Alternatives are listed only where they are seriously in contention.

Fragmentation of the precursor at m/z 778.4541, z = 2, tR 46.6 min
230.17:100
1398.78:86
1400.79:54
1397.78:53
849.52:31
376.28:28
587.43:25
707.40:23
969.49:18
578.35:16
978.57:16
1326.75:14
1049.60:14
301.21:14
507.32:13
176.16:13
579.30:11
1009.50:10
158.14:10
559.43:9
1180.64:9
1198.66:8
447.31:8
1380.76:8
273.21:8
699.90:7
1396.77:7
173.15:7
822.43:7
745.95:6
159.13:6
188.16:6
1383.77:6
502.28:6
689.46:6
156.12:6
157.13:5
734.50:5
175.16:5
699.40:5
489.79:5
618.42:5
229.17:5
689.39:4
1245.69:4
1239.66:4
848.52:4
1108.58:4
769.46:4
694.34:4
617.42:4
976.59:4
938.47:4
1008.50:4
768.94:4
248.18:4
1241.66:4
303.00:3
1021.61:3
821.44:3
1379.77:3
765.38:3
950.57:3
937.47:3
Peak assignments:
ion	m/z
y1	376.28
y2	507.32
y3	578.35
y4	707.40
y5	822.43
y6	969.49
b1	587.43
b2	734.50
b3	849.52
b4	978.57
b4(2+)	489.79
b5	1049.60
b6	1180.64
y4-18	689.39
a1	559.43
a4	950.57
a5	1021.61
prec-18(2+)	769.46
intact tag	230.17
Shortlist:
1) [TMT6plex]-K[TMT6plex]FDEAMK[TMT6plex] (secure, 99%)
PTMs: a TMT 6/10/11-plex tag on the N-terminus, a TMT 6/10/11-plex tag on K1 and a TMT 6/10/11-plex tag on K7 | Chemical formula: C62[13C]12H121N12[15N]3O18S | Intensity explained: 43% | Bond coverage: 6 of 6 | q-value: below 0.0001 | Protein: ATP-dependent 6-phosphofructokinase, muscle type (PFKM, Q867C9) | Protein positions: 366-372 | Measured neutral mass: 1554.894 Da | Order not fixed by the main ion series: none

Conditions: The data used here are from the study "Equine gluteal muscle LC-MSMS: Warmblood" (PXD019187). This sample is of Equus caballus origin. The sample: strain: Warmblood; material: gluteus medius muscle; mixed groups: myofibrillar myopathy and control horses in one TMT10 set; extract: RIPA buffer protein extract, tryptic peptides. Proteins were cut into peptides with trypsin. The mass spectrometer was Q Exactive HF.